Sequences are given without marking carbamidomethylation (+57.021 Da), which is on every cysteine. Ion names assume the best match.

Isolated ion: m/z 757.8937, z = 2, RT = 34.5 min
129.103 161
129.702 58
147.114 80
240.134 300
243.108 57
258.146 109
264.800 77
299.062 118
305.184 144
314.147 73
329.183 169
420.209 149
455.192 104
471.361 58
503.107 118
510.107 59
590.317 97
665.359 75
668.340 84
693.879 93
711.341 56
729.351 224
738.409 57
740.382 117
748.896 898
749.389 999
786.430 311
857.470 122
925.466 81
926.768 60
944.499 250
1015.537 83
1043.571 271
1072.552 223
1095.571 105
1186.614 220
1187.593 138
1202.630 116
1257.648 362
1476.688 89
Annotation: precursor-NH3^2 (749.389), precursor-H2O^2 (748.896), y(14) (1257.648), y(8) (786.430), b(2)-H2O (240.134), y(10) (944.499), b(8) (729.351), y(12) (1072.552), y(13) (1186.614), b(3) (329.183), y(1)-H2O (129.103), y(4) (420.209), y(3) (305.184), y(9) (857.470), b(2) (258.146), b(12) (1095.571), y(6) (590.317), y(11) (1015.537), b(10) (925.466), y(1) (147.114), int ANGA (314.147), int ANG (243.108), b(8)-H2O (711.341)
Call: EKANGASAPVGIDASK
Confidence: near certain, 99%
PTMs: none; Molecular formula: C63H107N19O24; Intensity explained: 76%; Neutral mass: 1513.773 Da

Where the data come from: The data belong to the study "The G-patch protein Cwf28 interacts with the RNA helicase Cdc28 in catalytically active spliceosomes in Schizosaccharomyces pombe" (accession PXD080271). The sample derives from Schizosaccharomyces pombe. The study asks which proteins associate with the essential fission yeast G-patch protein Cwf28, to place it within the spliceosome. Native Cwf28-containing complexes were isolated by tandem affinity purification from a TAP-tagged strain and identified by LC-MS/MS. Two biological replicates were each measured in technical duplicate, with no control pulldown. Sample conditions: strain: h- cwf28-TAP::KanMX4; genotype: Cwf28 C-terminally TAP-tagged; material: tandem affinity purification eluate from cells; treatment: bait: Cwf28-TAP; medium: YE + 5S, 32 °C; extract: tandem affinity purification, tryptic digest. The peptides come from proteins digested with trypsin. Acquisition: HCD on LTQ Orbitrap Elite.